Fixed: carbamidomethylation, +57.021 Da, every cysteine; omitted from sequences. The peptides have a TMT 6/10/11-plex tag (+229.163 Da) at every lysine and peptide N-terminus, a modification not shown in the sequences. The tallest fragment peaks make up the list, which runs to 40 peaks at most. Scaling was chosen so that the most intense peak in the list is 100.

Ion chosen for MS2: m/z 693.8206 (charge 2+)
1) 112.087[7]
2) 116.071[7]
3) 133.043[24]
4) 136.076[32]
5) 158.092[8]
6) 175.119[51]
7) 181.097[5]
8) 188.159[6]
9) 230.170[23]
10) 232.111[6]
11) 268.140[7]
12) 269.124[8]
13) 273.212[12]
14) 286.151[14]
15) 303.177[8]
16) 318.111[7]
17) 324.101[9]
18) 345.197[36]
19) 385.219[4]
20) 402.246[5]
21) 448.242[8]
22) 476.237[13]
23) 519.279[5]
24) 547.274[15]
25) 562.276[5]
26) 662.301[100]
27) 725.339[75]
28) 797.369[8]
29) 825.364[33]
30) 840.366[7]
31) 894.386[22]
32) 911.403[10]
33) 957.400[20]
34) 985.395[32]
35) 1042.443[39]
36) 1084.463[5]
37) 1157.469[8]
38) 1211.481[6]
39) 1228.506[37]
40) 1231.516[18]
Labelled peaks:
y1 +R	175.119
y2 +Q	303.177
y3 +V	402.246
y4 +C	562.276
y5 +Y	725.339
y6 +D	840.366
y7 +A	911.403
y8 +M	1042.443
b1 +D	345.197
b2 +M	476.237
b3 +A	547.274
b4 +D	662.301
b5 +Y	825.364
b6 +C	985.395
b7 +V	1084.463
y1-NH3	158.092
y2-NH3	286.151
y3-NH3	385.219
a2	448.242
a3	519.279
a5	797.369
a6	957.400
internal-MAD	318.111
internal-YC	324.101
Imm-R-NH3	112.087
Imm-C(cam)	133.043
Imm-Y	136.076
whole tag	230.170
Hits: {"DMADYCVQR": "99%"}
Modified residues: only the fixed ones
Calculated mass: 1385.6271 Da
Mass error: -0.3 ppm
Bonds covered: 8 of 8
From protein: Spectrin alpha chain (alpha-Spec, P13395)
Taxon: Drosophila melanogaster
Neutral mass: 1385.627 Da

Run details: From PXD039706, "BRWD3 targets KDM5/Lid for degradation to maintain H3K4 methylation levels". The biological material was derived from Drosophila melanogaster. Conditions of this sample: material: embryos; time: 18-24 h after egg laying; extract: anti-HA immunoprecipitation; mixed conditions: BRWD3-HA IP and Oregon-R control IP, 3 replicates each. Protease used: trypsin. MS instrument: Orbitrap Fusion | fragmentation: HCD.